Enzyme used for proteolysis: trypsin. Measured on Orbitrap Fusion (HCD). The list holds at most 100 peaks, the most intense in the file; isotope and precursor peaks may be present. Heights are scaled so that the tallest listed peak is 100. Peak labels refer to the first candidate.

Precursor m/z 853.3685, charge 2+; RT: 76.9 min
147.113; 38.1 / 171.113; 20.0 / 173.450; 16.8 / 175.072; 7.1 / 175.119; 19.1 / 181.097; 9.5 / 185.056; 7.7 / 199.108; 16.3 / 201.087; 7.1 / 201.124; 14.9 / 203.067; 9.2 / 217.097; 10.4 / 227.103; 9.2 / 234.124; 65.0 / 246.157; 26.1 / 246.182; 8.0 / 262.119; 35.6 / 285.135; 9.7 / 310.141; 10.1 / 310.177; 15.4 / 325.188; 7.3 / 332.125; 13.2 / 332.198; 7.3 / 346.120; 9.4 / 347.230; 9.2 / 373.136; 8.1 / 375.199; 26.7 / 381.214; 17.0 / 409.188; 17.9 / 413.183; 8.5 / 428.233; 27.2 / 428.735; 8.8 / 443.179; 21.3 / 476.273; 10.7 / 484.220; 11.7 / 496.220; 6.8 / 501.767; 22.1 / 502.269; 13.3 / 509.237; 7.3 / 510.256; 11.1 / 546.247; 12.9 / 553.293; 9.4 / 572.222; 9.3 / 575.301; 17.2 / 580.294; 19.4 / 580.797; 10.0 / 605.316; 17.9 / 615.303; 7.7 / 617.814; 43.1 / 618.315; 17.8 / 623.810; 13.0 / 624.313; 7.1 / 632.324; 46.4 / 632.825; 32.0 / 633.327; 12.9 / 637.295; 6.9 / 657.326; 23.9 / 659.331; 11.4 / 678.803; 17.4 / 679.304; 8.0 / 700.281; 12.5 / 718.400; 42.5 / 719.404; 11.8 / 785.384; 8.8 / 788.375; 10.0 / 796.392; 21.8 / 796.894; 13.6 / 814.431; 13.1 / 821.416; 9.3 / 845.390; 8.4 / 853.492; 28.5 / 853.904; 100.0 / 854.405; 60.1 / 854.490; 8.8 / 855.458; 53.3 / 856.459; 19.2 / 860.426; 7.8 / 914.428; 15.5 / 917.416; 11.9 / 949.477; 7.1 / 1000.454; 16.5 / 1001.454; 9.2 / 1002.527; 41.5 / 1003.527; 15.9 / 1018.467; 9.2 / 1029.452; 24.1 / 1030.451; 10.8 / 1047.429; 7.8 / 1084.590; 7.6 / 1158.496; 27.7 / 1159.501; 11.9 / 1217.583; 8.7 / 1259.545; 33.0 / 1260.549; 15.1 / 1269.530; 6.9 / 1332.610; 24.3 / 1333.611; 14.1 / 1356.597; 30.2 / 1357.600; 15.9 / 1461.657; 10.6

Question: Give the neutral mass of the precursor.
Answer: (m/z − 1.00728) × 2 = 1704.722 Da.

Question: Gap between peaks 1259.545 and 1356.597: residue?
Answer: The two peaks differ by 97.052; this matches proline (P), residue mass 97.053.

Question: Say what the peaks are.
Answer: 147.113 -> y1, 310.177 -> y2, 381.214 -> y3, 510.256 -> y4, 657.326 -> y5, 785.384 -> y6, 914.428 -> y7, 1029.452 -> y8, 1158.496 -> y9, 1259.545 -> y10, 1356.597 -> y11, 678.803 -> y11++, 203.067 -> b2, 185.056 -> b2-H2O, 332.125 -> b3-H2O, 175.072 -> a2, 373.136 -> int DEQ, 443.179 -> int PTED, 572.222 -> int PTEDE, 700.281 -> int PTEDEQ, 679.304 -> y11++ M+1, 1030.451 -> y8 M+1, 1159.501 -> y9 M+1, 1260.549 -> y10 M+1, 1357.600 -> y11 M+1

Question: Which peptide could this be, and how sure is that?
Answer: {"DSFPTEDEQFEAYK": "near certain"}

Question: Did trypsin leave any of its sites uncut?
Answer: No missed sites.

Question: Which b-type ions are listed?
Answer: b2.